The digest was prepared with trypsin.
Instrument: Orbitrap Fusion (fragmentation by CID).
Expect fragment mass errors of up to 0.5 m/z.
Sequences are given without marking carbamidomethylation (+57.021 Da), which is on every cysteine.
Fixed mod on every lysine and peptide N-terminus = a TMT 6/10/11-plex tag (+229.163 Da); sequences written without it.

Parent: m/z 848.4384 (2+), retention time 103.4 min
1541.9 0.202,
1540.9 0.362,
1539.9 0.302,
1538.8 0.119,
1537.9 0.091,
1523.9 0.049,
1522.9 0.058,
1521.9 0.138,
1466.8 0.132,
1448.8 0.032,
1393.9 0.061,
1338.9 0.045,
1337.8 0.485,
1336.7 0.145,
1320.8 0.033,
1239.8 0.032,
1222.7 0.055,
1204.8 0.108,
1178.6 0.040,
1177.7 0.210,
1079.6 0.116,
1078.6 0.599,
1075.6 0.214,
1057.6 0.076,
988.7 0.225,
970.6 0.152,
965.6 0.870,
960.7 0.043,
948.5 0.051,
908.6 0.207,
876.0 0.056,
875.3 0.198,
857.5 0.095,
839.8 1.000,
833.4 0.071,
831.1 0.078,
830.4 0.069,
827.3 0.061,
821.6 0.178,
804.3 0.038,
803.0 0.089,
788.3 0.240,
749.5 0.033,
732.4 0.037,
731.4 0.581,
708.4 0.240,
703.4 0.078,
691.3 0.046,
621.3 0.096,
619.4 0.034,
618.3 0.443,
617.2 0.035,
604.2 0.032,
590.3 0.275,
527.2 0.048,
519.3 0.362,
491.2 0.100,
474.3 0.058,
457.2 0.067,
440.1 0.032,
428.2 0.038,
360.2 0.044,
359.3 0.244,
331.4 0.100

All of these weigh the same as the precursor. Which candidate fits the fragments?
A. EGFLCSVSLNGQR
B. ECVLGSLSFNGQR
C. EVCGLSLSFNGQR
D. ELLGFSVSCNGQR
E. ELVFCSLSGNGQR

ECVLGSLSFNGQR, candidate B. Matched fragment ions of the b and y series: 8 for A, 21 for B, 19 for C, 9 for D and 12 for E.

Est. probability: 0.99
Explained peaks:
m/z 331.4: a1+
m/z 359.3: b1+
m/z 360.2: y3+
m/z 457.2: y4-NH3+
m/z 474.3: y4+
m/z 491.2: a2+
m/z 519.3: b2+
m/z 590.3: a3+
m/z 618.3: b3+
m/z 619.4: b3+ 13C
m/z 621.3: y5+
m/z 691.3: y6-NH3+
m/z 703.4: a4+
m/z 708.4: y6+
m/z 731.4: b4+
m/z 732.4: b4+ 13C
m/z 788.3: b5+
m/z 821.6: y7+
m/z 839.8: prec-H2O++
m/z 857.5: b6-H2O+
m/z 908.6: y8+
m/z 948.5: y9-NH3+
m/z 960.7: a7+
m/z 965.6: y9+
m/z 970.6: b7-H2O+
m/z 988.7: b7+
m/z 1057.6: b8-H2O+
m/z 1075.6: b8+
m/z 1078.6: y10+
m/z 1079.6: y10+ 13C
m/z 1177.7: y11+
m/z 1178.6: y11+ 13C
m/z 1204.8: b9-H2O+
m/z 1222.7: b9+
m/z 1320.8: y12-NH3+
m/z 1336.7: b10+
m/z 1337.8: y12+
m/z 1338.9: y12+ 13C
m/z 1393.9: b11+
m/z 1521.9: b12+
m/z 1522.9: b12+ 13C